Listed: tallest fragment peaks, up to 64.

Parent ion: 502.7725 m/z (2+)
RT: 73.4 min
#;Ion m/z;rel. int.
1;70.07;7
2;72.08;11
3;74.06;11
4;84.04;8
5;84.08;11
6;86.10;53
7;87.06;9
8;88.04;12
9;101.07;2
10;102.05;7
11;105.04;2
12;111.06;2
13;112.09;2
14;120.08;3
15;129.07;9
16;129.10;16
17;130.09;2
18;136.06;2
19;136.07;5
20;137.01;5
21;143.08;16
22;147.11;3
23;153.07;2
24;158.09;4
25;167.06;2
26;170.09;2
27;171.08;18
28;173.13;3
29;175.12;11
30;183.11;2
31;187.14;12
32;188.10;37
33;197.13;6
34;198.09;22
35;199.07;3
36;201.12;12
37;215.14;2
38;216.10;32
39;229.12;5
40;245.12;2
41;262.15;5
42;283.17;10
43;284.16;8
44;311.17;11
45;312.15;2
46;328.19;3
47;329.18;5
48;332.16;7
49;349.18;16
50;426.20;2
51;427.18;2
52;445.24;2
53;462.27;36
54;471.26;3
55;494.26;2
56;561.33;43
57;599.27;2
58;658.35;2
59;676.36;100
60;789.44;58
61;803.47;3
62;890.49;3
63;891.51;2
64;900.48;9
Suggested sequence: NTIDVLSSR
Assignment confidence: very strong
Competing matches: none found
Chemical formula: C41H73N13O16
Theoretical neutral mass: 1003.5298 Da
Mass error: +0.6 ppm
Neutral mass: 1003.530 Da
Order not shown by the fragments: none
Peaks accounted for: V immonium 72.08, T immonium 74.06, L/I immonium 86.10, a1 87.06, D immonium 88.04, R-NH3 immonium 112.09, y1-NH3 158.09, internal-LS-CO 173.13, y1 175.12, internal-LS-H2O 183.11, internal-TI-CO 187.14, a2 188.10, internal-TI-H2O 197.13, b2-H2O 198.09, b2-NH3 199.07, internal-LS 201.12, internal-TI 215.14, b2 216.10, internal-ID 229.12, y2-NH3 245.12, y2 262.15, b3-H2O 311.17, b3-NH3 312.15, internal-IDV 328.19, b3 329.18, y3-NH3 332.16, y3 349.18, b4-H2O 426.20, b4-NH3 427.18, y4-NH3 445.24, y4 462.27, precursor-NH3(2+) 494.26, y5 561.33, y6-H2O 658.35, y6 676.36, y7 789.44, y8 890.49

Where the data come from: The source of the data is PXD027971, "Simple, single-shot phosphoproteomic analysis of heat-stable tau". Species listed for the study: Macaca mulatta and Rattus norvegicus. Recorded for this sample: material: dorsolateral prefrontal cortex; time: 28.6 years of age; age group: aged; extract: heat-stable fraction, total lysate (unenriched). Protein digestion was performed with trypsin. Data were collected on Q Exactive.